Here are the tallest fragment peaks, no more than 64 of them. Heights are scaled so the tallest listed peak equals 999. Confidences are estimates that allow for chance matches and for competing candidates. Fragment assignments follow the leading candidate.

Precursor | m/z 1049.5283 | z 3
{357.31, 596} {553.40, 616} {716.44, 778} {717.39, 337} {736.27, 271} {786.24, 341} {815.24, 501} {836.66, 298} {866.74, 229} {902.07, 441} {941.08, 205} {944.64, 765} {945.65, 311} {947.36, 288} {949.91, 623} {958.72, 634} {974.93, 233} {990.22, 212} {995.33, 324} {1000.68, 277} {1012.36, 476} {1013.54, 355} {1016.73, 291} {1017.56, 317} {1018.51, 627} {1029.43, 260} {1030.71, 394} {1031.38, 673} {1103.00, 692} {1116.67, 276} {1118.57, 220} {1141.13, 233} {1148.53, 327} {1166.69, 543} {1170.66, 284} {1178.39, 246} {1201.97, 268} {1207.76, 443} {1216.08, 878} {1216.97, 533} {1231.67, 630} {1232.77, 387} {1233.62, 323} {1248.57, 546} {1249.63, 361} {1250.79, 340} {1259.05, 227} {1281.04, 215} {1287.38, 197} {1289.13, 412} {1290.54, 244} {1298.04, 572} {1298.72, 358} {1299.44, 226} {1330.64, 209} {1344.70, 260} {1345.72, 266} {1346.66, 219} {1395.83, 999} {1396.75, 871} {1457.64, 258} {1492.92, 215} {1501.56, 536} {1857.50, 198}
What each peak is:
m/z 357.31: y3
m/z 553.40: y5
m/z 716.44: y6
m/z 717.39: y6 isotope
m/z 786.24: y14++
m/z 836.66: b15-H2O++
m/z 902.07: b16++
m/z 944.64: y8
m/z 945.65: y8 isotope
m/z 958.72: b17++
m/z 1029.43: b9
m/z 1116.67: y10
m/z 1166.69: b21++
m/z 1216.08: b22++
m/z 1231.67: y11
m/z 1232.77: y11 isotope
m/z 1298.04: b23++
m/z 1344.70: y12
m/z 1395.83: b25++
First choice: EAHEQLSYAFDNGINILDTAEVYPVPIK 0.90
Chemical formula: C143H216N34O46
Theoretical neutral mass: 3145.5608 Da
Error: +0.7 ppm
Intensity explained: 39%
Backbone bonds with an ion: 10 of 27
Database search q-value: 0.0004
Neutral mass: 3145.563 Da
Stretches of unproven order: E1-A9, F10-I14, N15-I16, T19-A20, P24-V25, P26-K28

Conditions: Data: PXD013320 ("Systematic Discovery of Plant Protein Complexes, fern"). Taxon: Ceratopteris richardii. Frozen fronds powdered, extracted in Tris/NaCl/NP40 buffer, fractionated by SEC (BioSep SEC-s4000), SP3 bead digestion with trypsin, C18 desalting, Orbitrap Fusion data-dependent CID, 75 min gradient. The sample: run type: fraction series; material: frond extract; extract: native extract, size exclusion chromatography. Proteins were cut into peptides with trypsin. Instrument = Orbitrap Fusion. Expect fragment mass errors of up to 0.5 m/z.